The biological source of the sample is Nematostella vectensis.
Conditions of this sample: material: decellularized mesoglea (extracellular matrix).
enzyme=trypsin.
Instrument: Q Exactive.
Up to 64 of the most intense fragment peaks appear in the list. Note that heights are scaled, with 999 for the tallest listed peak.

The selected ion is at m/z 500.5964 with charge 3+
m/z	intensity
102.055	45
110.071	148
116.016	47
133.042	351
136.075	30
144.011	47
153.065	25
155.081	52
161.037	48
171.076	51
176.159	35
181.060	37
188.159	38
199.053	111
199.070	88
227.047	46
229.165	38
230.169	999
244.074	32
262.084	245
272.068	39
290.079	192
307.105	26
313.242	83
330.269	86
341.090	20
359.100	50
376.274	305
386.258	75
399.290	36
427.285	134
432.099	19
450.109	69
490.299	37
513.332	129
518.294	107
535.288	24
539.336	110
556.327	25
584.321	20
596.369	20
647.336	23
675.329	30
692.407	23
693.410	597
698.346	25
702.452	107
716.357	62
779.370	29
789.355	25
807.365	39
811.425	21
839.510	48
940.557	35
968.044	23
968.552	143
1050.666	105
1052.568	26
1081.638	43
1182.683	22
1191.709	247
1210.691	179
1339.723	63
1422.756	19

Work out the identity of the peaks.
y1 +K(tmt) 376.27, y2 +Y 539.34, y4 +PG 693.41, y5 +K(tmt) 1050.67, y6 +C(cam) 1210.69, b2 +C(cam)E 290.08, b3 +C(cam) 450.11, b4 +K(tmt) 807.37, b2-H2O 272.07, b3-H2O 432.10, b4-H2O 789.36, a1 133.04, a2 262.08, a4 779.37, internal EC(cam)K(tmt) 647.34, imm E 102.06, imm Y 136.08, intact tag 230.17

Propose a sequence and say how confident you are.
C(cam)EC(cam)K(tmt)PGYK(tmt) (confidence 99%)

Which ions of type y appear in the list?
y1, y2, y4, y5 and y6.

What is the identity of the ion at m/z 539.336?
m/z 539.336: y2, the last 2 residues (YK), charge 1+.

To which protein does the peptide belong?
EGF-like domain-containing protein (NEMVEDRAFT_v1g80370, A7RGE4), residues 28 to 35.